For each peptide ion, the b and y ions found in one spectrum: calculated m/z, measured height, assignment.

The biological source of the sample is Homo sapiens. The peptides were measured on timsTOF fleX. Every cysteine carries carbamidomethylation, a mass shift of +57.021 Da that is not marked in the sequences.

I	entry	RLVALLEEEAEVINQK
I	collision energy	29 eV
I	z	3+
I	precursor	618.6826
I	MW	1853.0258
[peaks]
ion 333.737: 86 (b(6)²⁺)
ion 369.261: 31 (b(3))
ion 389.214: 40 (y(3))
ion 398.258: 50 (b(7)²⁺)
ion 401.227: 42 (y(7)²⁺)
ion 440.298: 42 (b(4))
ion 462.779: 39 (b(8)²⁺)
ion 502.298: 19 (y(4))
ion 527.301: 48 (b(9)²⁺)
ion 553.382: 50 (b(5))
ion 562.819: 43 (b(10)²⁺)
ion 601.367: 68 (y(5))
ion 627.340: 47 (b(11)²⁺)
ion 666.466: 66 (b(6))
ion 676.875: 33 (b(12)²⁺)
ion 730.409: 38 (y(6))
ion 733.417: 23 (b(13)²⁺)
ion 795.509: 100 (b(7))
ion 801.446: 65 (y(7))
ion 924.551: 36 (b(8))
ion 930.489: 41 (y(8))
ion 1053.594: 41 (b(9))
ion 1059.532: 23 (y(9))
ion 1124.631: 5 (b(10))
ion 1188.574: 14 (y(10))
ion 1253.674: 10 (b(11))
ion 1352.742: 23 (b(12))

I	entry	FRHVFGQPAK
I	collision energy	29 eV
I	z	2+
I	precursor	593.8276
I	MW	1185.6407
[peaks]
ion 315.203: 53 (y(3))
ion 441.236: 42 (b(3))
ion 540.304: 9 (b(4))
ion 647.351: 20 (y(6))
ion 687.373: 31 (b(5))
ion 744.394: 57 (b(6))
ion 872.453: 100 (b(7))
ion 1040.542: 31 (b(9))

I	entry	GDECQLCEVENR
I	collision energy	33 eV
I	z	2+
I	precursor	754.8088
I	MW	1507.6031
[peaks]
ion 289.162: 85 (y(2))
ion 302.098: 58 (b(3))
ion 418.204: 94 (y(3))
ion 462.129: 50 (b(4))
ion 517.273: 47 (y(4))
ion 590.188: 46 (b(5))
ion 646.315: 94 (y(5))
ion 703.272: 98 (b(6))
ion 806.346: 63 (y(6))
ion 863.302: 100 (b(7))
ion 919.430: 57 (y(7))
ion 992.345: 25 (b(8))
ion 1047.489: 55 (y(8))
ion 1091.413: 46 (b(9))
ion 1207.519: 41 (y(9))
ion 1220.456: 51 (b(10))

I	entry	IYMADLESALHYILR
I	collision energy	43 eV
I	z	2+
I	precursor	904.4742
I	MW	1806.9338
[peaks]
ion 277.155: 57 (b(2))
ion 288.203: 28 (y(2))
ion 401.287: 92 (y(3))
ion 408.195: 75 (b(3))
ion 479.232: 24 (b(4))
ion 564.350: 100 (y(4))
ion 594.259: 34 (b(5))
ion 701.409: 48 (y(5))
ion 707.343: 62 (b(6))
ion 814.493: 48 (y(6))
ion 836.386: 73 (b(7))
ion 885.531: 33 (y(7))
ion 923.418: 45 (b(8))
ion 972.562: 86 (y(8))
ion 994.455: 64 (b(9))
ion 1101.605: 43 (y(9))
ion 1107.539: 32 (b(10))
ion 1214.689: 60 (y(10))
ion 1244.598: 8 (b(11))
ion 1329.716: 48 (y(11))
ion 1400.753: 21 (y(12))
ion 1531.794: 11 (y(13))
ion 1633.829: 19 (b(14))

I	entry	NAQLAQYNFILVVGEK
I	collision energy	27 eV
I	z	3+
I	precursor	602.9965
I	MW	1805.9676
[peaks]
ion 531.314: 43 (y(5))
ion 626.326: 76 (b(6))
ion 644.398: 95 (y(6))
ion 757.482: 34 (y(7))
ion 789.389: 100 (b(7))
ion 904.550: 64 (y(8))
ion 1050.500: 56 (b(9))
ion 1163.584: 51 (b(10))

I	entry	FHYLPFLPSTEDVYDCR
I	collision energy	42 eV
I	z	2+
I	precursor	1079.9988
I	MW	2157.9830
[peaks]
ion 448.198: 76 (b(3))
ion 561.282: 100 (b(4))
ion 827.335: 57 (y(6))
ion 918.487: 66 (b(7))
ion 1241.510: 57 (y(10))
ion 1598.716: 83 (y(13))

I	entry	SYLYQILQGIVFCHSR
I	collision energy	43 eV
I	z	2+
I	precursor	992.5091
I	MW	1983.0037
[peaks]
ion 527.250: 58 (b(4))
ion 559.241: 55 (y(4))
ion 655.309: 100 (b(5))
ion 706.309: 84 (y(5))
ion 768.393: 74 (b(6))
ion 805.377: 96 (y(6))
ion 881.477: 65 (b(7))
ion 918.461: 48 (y(7))
ion 975.483: 67 (y(8))
ion 1009.535: 39 (b(8))
ion 1103.542: 30 (y(9))
ion 1179.641: 74 (b(10))
ion 1457.768: 49 (y(12))

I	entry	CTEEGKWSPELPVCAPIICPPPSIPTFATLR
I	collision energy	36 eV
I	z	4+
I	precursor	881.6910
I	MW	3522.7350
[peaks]
ion 389.251: 5 (y(3))
ion 391.128: 4 (b(3))
ion 403.232: 18 (y(7)²⁺)
ion 520.171: 6 (b(4))
ion 577.192: 6 (b(5))
ion 600.343: 28 (y(11)²⁺)
ion 602.751: 16 (b(10)²⁺)
ion 607.356: 8 (y(5))
ion 648.869: 100 (y(12)²⁺)
ion 659.293: 28 (b(11)²⁺)
ion 705.287: 9 (b(6))
ion 707.819: 12 (b(12)²⁺)
ion 708.404: 7 (y(6))
ion 728.884: 28 (y(13)²⁺)
ion 757.353: 18 (b(13)²⁺)
ion 785.427: 10 (y(14)²⁺)
ion 805.457: 17 (y(7))
ion 837.369: 8 (b(14)²⁺)
ion 872.887: 22 (b(15)²⁺)
ion 890.495: 17 (y(16)²⁺)
ion 891.367: 4 (b(7))
ion 918.541: 4 (y(8))
ion 921.413: 10 (b(16)²⁺)
ion 926.013: 5 (y(17)²⁺)
ion 977.956: 19 (b(17)²⁺)
ion 978.399: 22 (b(8))
ion 1005.573: 9 (y(9))
ion 1006.029: 11 (y(18)²⁺)
ion 1034.498: 20 (b(18)²⁺)
ion 1055.563: 4 (y(19)²⁺)
ion 1075.451: 6 (b(9))
ion 1102.625: 19 (y(10))
ion 1104.089: 17 (y(20)²⁺)
ion 1114.513: 21 (b(19)²⁺)
ion 1199.678: 13 (y(11))
ion 1204.494: 6 (b(10))
ion 1296.731: 17 (y(12))
ion 1317.578: 5 (b(11))
ion 1360.150: 6 (b(24)²⁺)
ion 1456.762: 1 (y(13))
ion 1569.846: 6 (y(14))
ion 1673.730: 6 (b(14))